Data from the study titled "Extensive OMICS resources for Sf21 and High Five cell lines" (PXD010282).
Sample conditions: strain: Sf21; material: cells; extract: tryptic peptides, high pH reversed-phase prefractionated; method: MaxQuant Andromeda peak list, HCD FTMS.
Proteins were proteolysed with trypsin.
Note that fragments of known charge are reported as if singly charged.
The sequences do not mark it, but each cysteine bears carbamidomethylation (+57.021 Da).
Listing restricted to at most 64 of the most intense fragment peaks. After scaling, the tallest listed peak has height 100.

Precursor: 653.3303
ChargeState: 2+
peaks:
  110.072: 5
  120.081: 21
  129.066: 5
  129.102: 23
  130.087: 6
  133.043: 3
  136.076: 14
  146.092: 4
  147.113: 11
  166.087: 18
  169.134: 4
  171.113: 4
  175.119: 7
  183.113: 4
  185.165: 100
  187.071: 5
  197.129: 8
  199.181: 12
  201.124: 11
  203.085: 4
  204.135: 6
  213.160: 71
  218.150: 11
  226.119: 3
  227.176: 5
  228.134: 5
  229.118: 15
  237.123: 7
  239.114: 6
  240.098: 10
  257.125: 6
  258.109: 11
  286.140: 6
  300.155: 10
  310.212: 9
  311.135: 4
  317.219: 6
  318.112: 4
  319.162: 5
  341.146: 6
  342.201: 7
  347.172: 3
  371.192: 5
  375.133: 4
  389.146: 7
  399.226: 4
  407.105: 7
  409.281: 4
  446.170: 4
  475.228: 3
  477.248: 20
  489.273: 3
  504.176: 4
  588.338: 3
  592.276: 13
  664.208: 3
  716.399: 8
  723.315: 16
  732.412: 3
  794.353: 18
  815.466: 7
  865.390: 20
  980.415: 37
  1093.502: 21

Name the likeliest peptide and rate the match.
VLIDAAMDCVAK
Estimated confidence: secure, 99%
Other candidates: n/a

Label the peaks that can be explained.
129.102: y1-H2O; 130.087: y1-NH3; 133.043: immonium C(cam); 147.113: y1; 171.113: internal VA; 185.165: a2; 187.071: internal DA; 199.181: internal LI-CO; 201.124: y2-NH3; 203.085: internal AM; 213.160: b2; 218.150: y2; 227.176: internal LI; 229.118: internal ID; 258.109: internal DAA; 300.155: internal IDA; 317.219: y3; 318.112: internal AMD; 342.201: internal LID; 371.192: internal IDAA; 375.133: internal DCV; 407.105: internal MDC; 446.170: internal DCVA; 477.248: y4; 592.276: y5; 723.315: y6; 794.353: y7; 865.390: y8; 980.415: y9; 1093.502: y10

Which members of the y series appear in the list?
y1, y2, y3, y4, y5, y6, y7, y8, y9 and y10.

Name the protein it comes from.
Golgi-specific brefeldin A-resistance guanine nucleotide exchange factor 1 (LOC118272124, A0A9R0DMM1, Spodoptera frugiperda), residues 1094 to 1105; it is shared, with other genes numbering 1.

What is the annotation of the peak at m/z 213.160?
m/z 213.160 is due to b2, that is, the first 2 residues (VL), charge 1+.